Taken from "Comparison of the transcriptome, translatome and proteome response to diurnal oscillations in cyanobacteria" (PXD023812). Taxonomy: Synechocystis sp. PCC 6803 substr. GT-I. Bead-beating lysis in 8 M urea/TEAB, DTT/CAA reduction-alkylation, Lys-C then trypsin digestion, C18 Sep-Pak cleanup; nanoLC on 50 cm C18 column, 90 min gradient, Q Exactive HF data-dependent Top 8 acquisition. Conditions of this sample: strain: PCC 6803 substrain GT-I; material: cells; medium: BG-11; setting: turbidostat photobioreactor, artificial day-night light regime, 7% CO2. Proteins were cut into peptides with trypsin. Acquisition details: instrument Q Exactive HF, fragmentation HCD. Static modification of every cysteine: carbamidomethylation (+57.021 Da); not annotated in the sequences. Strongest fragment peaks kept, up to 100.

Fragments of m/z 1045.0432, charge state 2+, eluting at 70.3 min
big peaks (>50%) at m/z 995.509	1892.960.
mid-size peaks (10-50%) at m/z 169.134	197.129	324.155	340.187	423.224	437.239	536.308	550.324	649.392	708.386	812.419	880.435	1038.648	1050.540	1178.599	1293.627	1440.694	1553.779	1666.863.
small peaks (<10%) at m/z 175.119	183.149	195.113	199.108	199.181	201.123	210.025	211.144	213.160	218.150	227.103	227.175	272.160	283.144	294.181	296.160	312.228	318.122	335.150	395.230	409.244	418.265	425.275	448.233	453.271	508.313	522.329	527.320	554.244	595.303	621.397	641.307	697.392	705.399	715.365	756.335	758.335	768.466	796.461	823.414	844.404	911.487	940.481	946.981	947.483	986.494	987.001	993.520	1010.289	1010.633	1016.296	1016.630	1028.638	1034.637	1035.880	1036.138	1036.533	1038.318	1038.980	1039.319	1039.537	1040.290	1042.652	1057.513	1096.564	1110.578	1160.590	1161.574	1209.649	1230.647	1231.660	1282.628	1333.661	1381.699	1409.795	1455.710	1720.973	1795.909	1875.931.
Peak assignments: {"175.119": "y1", "335.150": "y2", "448.233": "y3", "595.303": "y4", "708.386": "y5", "823.414": "y6", "880.435": "y7", "993.520": "y8", "1050.540": "y9", "1178.599": "y10", "1293.627": "y11", "1440.694": "y12", "1553.779": "y13", "1666.863": "y14", "1795.909": "y15", "1892.960": "y16", "946.981": "y16++", "995.509": "y17++", "197.129": "b2", "294.181": "b3", "423.224": "b4", "536.308": "b5", "649.392": "b6", "796.461": "b7", "911.487": "b8", "1039.537": "b9", "1096.564": "b10", "1209.649": "b11", "1381.699": "b13", "318.122": "y2-NH3", "1160.590": "y10-H2O", "1161.574": "y10-NH3", "1875.931": "y16-NH3", "987.001": "y17-NH3++", "169.134": "a2", "395.230": "a4", "508.313": "a5", "621.397": "a6", "768.466": "a7", "1036.533": "precursor-NH3++", "195.113": "PP internal", "199.108": "PE-CO internal", "199.181": "II-CO internal", "227.103": "PE internal", "227.175": "II internal", "324.155": "PPE internal", "340.187": "PEI internal", "437.239": "PPEI internal", "453.271": "PEII internal", "550.324": "PPEII internal", "697.392": "PPEIIF internal", "715.365": "PEIIFD internal", "947.483": "y16++ 13C"}
Match: VPPEIIFDQGLGDLFICR
Estimated probability: 99%
Mods: only the fixed ones
Molecular formula: C96H149N23O27S
Theoretical neutral mass: 2088.0714 Da
Mass error: +0.2 ppm
Backbone bonds with an ion: 17 of 17
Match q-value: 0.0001
Protein's organism: Synechocystis sp.
Precursor neutral mass: 2088.072 Da